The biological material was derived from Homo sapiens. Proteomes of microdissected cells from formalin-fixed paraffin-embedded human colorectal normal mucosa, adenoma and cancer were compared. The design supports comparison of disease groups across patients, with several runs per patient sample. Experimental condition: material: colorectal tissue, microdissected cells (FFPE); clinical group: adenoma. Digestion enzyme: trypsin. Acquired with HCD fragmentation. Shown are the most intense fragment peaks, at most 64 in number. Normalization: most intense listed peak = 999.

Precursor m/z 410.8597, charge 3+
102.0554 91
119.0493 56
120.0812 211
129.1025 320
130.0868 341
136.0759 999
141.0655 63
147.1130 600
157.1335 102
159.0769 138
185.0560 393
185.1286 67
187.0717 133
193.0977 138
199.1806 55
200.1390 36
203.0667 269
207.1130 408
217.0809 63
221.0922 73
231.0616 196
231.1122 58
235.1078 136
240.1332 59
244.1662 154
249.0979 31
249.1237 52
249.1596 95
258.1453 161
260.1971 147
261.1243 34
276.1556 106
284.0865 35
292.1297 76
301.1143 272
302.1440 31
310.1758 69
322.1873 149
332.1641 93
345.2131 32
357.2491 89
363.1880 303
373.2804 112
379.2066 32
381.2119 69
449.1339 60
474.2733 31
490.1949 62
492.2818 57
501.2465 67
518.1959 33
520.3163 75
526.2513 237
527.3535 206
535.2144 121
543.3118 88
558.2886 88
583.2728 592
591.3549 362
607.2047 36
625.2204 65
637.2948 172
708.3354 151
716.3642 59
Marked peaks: y1 147.1130, y2 276.1556, y3 363.1880, y4 526.2513, y5 583.2728, b2 235.1078, b3 292.1297, b5 535.2144, y1-H2O 129.1025, y1-NH3 130.0868, y2-H2O 258.1453, a2 207.1130, internal-GE-CO 159.0769, internal-GE 187.0717, internal-YG-CO 193.0977, internal-SE 217.0809, internal-YG 221.0922, internal-GEN 301.1143, E immonium 102.0554, Y immonium 136.0759
Peptide: AYGENIGYSEK (very high, 99%)
Elemental formula: C54H79N13O20
Precursor mass error: +0.7 ppm
Share of listed intensity explained: 55%
Protein match: Sodium/potassium-transporting ATPase subunit beta-1 (ATP1B1, P05026)
Taxon: Homo sapiens
Precursor neutral mass: 1229.557 Da
Order not fixed by the main ion series: A1-Y2, E4-N5